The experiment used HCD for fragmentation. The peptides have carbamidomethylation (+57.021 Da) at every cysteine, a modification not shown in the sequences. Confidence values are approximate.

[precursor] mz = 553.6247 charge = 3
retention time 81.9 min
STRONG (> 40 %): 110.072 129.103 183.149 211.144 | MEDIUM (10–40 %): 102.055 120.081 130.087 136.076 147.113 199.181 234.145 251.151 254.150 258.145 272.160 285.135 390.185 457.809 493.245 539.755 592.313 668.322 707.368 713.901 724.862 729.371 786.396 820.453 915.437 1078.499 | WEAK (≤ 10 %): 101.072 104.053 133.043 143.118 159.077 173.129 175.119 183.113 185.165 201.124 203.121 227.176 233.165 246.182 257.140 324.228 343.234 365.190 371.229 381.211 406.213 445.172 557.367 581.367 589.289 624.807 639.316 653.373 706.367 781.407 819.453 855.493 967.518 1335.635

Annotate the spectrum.
E immonium at 102.06, H immonium at 110.07, y1-H2O at 129.10, y1-NH3 at 130.09, C(cam) immonium at 133.04, Y immonium at 136.08, y1 at 147.11, internal SA at 159.08, internal LS-CO at 173.13, internal LS-H2O at 183.11, a2 at 183.15, internal LL-CO at 199.18, internal LS at 201.12, b2 at 211.14, internal LL at 227.18, y2 at 246.18, internal LSA-H2O at 254.15, internal SAV at 258.15, internal LSA at 272.16, b3 at 324.23, y6++ at 365.19, internal LSAV at 371.23, y3 at 406.21, y4 at 493.25, y9++ at 539.76, b6 at 581.37, y10++ at 589.29, y5 at 592.31, y11++ at 624.81, y12++ at 668.32, y13++ at 724.86, y6 at 729.37, y14++ at 781.41, y7 at 786.40, y8 at 915.44, y9 at 1078.50, y12 at 1335.64

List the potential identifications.
PLLSAVYEGHVSCVK (almost certain, 99%)

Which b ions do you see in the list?
b2, b3 and b6.

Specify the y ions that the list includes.
y1, y2, y3, y4, y5, y6, y7, y8, y9, y10, y11, y12, y13 and y14.

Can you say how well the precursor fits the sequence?
Error in ppm: +1.5 (calculated m/z 553.6239).

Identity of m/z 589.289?
It is y10++ at m/z 589.289: the last 10 residues (VYEGHVSCVK), charge 2+.